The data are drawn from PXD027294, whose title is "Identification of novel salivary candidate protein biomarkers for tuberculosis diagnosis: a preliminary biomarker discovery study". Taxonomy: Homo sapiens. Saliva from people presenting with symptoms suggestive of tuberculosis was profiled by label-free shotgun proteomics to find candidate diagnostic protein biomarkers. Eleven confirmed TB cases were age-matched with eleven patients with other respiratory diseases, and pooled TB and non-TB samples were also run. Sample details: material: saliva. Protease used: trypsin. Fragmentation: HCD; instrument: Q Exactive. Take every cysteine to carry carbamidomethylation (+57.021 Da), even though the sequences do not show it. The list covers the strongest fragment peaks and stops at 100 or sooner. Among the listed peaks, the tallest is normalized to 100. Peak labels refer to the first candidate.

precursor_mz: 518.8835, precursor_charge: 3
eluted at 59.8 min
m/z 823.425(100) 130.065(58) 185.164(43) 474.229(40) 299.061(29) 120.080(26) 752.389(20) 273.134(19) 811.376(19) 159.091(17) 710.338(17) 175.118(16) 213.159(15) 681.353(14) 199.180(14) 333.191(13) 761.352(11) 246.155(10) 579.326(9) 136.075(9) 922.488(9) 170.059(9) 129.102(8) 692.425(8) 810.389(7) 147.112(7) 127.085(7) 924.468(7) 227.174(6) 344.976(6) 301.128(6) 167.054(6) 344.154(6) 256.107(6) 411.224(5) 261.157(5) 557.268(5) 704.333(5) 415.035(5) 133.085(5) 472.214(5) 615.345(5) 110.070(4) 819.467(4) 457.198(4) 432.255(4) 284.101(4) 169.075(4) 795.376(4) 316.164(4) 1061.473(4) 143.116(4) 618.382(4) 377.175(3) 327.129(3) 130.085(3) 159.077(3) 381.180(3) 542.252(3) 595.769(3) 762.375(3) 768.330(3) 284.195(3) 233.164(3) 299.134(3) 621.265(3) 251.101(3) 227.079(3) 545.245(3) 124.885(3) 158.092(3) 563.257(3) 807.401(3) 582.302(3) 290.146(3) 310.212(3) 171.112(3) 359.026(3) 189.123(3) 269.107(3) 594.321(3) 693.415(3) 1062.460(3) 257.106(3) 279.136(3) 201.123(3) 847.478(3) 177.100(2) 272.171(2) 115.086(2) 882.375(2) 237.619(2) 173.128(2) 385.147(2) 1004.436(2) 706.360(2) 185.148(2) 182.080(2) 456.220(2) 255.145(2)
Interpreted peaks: 120.080 imm F; 158.092 y1-NH3; 159.091 imm W; 175.118 y1; 237.619 y4++; 273.134 a2; 284.101 b2-NH3; 290.146 y2; 301.128 b2; 377.175 y3; 456.220 y4-H2O; 457.198 y4-NH3; 474.229 y4; 557.268 y5-CH4SO; 621.265 y5; 704.333 y6-CH4SO; 761.352 y7-CH4SO; 768.330 y6
Peptide call: NWGEGWGFM(+15.99)PSDR
Confidence in the match: 99%
Formula: C69H91N19O21S | Calculated mass: 1553.6358 Da | Backbone bonds with an ion: 7 of 12 | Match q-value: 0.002 | Residues whose order the peaks leave open: N1-W2, G3-G7